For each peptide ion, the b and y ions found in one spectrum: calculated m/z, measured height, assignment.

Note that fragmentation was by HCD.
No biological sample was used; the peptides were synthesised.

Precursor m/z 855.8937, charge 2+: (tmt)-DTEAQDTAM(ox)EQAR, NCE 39
175.119 49 y1
246.156 12 y2
345.197 71 b1
374.215 36 y3
446.245 24 b2
469.206 5 y8(2+)
503.257 18 y4
575.287 65 b3
646.325 42 b4
774.383 33 b5
822.377 10 y7
889.410 100 b6
990.458 23 b7
1061.495 27 b8
1366.590 3 y12

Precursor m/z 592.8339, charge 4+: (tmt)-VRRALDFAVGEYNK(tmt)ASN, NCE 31
133.061 60 y1
220.093 42 y2
291.130 13 y3
314.201 4 b6(3+)
381.719 1 y5(2+)
386.903 4 b8(3+)
419.926 7 b9(3+)
438.933 9 b10(3+)
463.251 2 y6(2+)
470.798 38 b6(2+)
481.947 40 b11(3+)
536.302 17 b12(3+)
544.332 6 b7(2+)
574.316 33 b13(3+)
579.851 17 b8(2+)
629.385 19 b9(2+)
648.388 11 y4
657.896 18 b10(2+)
693.402 100 b14(3+)
717.081 73 b15(3+)
722.417 79 b11(2+)
746.092 34 b16(3+)
762.431 9 y5
803.949 13 b12(2+)
860.970 2 b13(2+)
925.494 1 y6

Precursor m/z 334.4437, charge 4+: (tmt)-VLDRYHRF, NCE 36
166.086 7 y1
260.142 3 y5(3+)
311.658 5 y4(2+)
322.187 36 y2
329.239 100 b1
357.229 17 b4(2+)
389.709 20 y5(2+)
442.323 11 b2
447.222 26 y6(2+)
459.246 37 y3
503.764 13 y7(2+)
557.350 19 b3
622.310 31 y4

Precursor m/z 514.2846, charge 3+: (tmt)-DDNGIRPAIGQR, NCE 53
175.119 82 y1
303.178 4 y2
321.190 2 y6(2+)
345.197 47 b1
360.199 20 y3
450.740 9 b6(2+)
460.224 100 b2
473.283 17 y4
484.293 4 y9(2+)
499.267 3 b7(2+)
534.785 5 b8(2+)
541.315 4 y10(2+)
544.320 23 y5
574.267 41 b3
631.289 64 b4
641.373 52 y6
744.373 9 b5

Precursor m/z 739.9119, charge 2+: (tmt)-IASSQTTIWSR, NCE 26
175.119 33 y1
343.254 67 b1
1031.593 67 b8
1065.532 33 y9
1136.569 100 y10

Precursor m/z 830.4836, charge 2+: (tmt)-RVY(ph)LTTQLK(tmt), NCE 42
376.276 100 y1
386.271 28 b1
485.340 4 b2
489.360 27 y2
617.418 8 y3
718.466 6 y4
819.514 7 y5
932.598 4 y6
1274.696 4 y8
1284.691 5 b8

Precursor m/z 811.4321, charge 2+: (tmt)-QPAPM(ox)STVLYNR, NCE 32
175.119 8 y1
289.162 2 y2
358.229 100 b1
452.225 3 y3
455.282 3 b2
526.319 19 b3
548.776 10 y9(2+)
565.309 3 y4
632.821 3 y11(2+)
664.378 3 y5
765.425 5 y6
852.457 5 y7
958.487 1 b7
1057.555 3 b8
1096.546 6 y9
1167.583 1 y10
1170.639 2 b9
1264.635 28 y11
1447.745 1 b11

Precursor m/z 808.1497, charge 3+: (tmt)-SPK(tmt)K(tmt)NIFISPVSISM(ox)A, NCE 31
237.090 58 y2
317.202 6 b1
324.122 83 y3
437.206 7 y4
524.238 10 y5
564.889 4 b4(2+)
621.911 6 b5(2+)
678.453 18 b6(2+)
720.360 7 y7
751.987 35 b7(2+)
807.392 2 y8
808.529 81 b8(2+)
852.045 97 b9(2+)
900.571 5 b10(2+)
950.105 74 b11(2+)
993.621 100 b12(2+)
1050.163 31 b13(2+)
1093.679 31 b14(2+)
1703.082 1 b9

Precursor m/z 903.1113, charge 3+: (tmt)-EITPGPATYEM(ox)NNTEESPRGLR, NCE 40
175.119 36 y1
288.203 4 y2
299.693 13 y5(2+)
343.209 30 y6(2+)
345.224 20 y3
359.213 87 b1
407.730 13 y7(2+)
472.297 56 b2
501.326 1 y4
522.775 4 y9(2+)
573.345 100 b3
579.797 5 y10(2+)
598.378 9 y5
636.818 8 y11(2+)
685.410 14 y6
710.336 1 y12(2+)
727.419 77 b5
814.453 7 y7
895.509 20 b7
943.496 5 y8
996.556 18 b8
1019.468 3 y18(2+)
1044.543 5 y9
1158.586 4 y10
1159.620 6 b9
1272.629 5 y11
1288.662 6 b10

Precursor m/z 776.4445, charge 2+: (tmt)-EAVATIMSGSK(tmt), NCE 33
359.213 78 b1
376.276 38 y1
430.250 97 b2
463.308 20 y2
520.329 38 y3
529.318 100 b3
600.355 73 b4
607.361 60 y4
701.403 67 b5
738.402 85 y5
814.487 44 b6
851.486 38 y6
945.528 24 b7
952.534 49 y7
1023.571 59 y8
1032.560 11 b8
1089.581 2 b9
1122.639 18 y9
1176.613 8 b10
1193.676 25 y10

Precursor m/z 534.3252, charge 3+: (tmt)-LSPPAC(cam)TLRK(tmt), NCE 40
266.692 2 y2(2+)
323.234 5 y3(2+)
343.254 45 b1
373.758 5 y4(2+)
376.276 60 y1
430.286 92 b2
453.773 3 y5(2+)
489.292 2 y6(2+)
527.339 6 b3
532.377 2 y2
537.818 22 y7(2+)
586.345 100 y8(2+)
613.350 7 b9(2+)
629.861 72 y9(2+)
645.461 1 y3
695.429 29 b5
746.509 3 y4
855.460 9 b6
906.539 4 y5
956.507 7 b7
977.576 5 y6
1069.591 3 b8
1074.629 29 y7
1171.682 14 y8
1258.714 7 y9

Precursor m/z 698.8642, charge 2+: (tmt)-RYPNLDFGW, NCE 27
205.097 8 y1
262.119 9 y2
380.719 2 b4(2+)
386.271 3 b1
409.187 3 y3
437.261 3 b5(2+)
494.774 100 b6(2+)
549.335 4 b2
568.309 16 b7(2+)
596.819 22 b8(2+)
637.298 1 y5
760.430 2 b4
848.394 3 y7
873.514 2 b5
988.541 13 b6
1011.457 2 y8
1135.610 5 b7
1192.631 7 b8